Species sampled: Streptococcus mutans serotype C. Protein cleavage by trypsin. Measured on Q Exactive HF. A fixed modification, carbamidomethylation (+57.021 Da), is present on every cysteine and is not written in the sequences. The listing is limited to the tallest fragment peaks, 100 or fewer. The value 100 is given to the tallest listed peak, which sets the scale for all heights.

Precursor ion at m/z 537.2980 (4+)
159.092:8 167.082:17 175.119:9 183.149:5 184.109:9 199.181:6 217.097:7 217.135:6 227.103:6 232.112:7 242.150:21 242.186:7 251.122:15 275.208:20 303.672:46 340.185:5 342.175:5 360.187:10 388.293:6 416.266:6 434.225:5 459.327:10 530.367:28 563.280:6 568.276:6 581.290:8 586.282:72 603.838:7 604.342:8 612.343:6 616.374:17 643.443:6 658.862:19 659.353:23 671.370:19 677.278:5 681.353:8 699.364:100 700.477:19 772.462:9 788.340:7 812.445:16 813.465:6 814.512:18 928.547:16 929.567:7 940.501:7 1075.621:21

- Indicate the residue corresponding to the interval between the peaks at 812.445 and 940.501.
  The gap amounts to 128.056; the matching residue is glutamine (Q) at residue mass 128.059.

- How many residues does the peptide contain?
  20 residues in total.

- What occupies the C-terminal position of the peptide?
  Lysine, i.e. K.

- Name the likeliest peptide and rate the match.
    KGSSPELIQMFNNGLAALKK	near certain

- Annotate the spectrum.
  PE internal = 227.103, IQ internal = 242.150, LK internal = 242.186, y(2) = 275.208, PEL internal = 340.185, b(4)-H2O = 342.175, b(4) = 360.187, y(3) = 388.293, y(4) = 459.327, y(5) = 530.367, b(6)-H2O = 568.276, b(6) = 586.282, y(11)^2 = 603.838, y(11)^2 M+1 = 604.342, y(6) = 643.443, y(12)-NH3^2 = 659.353, a(7) = 671.370, b(7)-H2O = 681.353, b(7) = 699.364, y(7) = 700.477, b(8) = 812.445, y(8) = 814.512, y(9) = 928.547, b(9) = 940.501, y(10) = 1075.621

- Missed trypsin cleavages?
  Number missed: 2, directly after K1 and K19.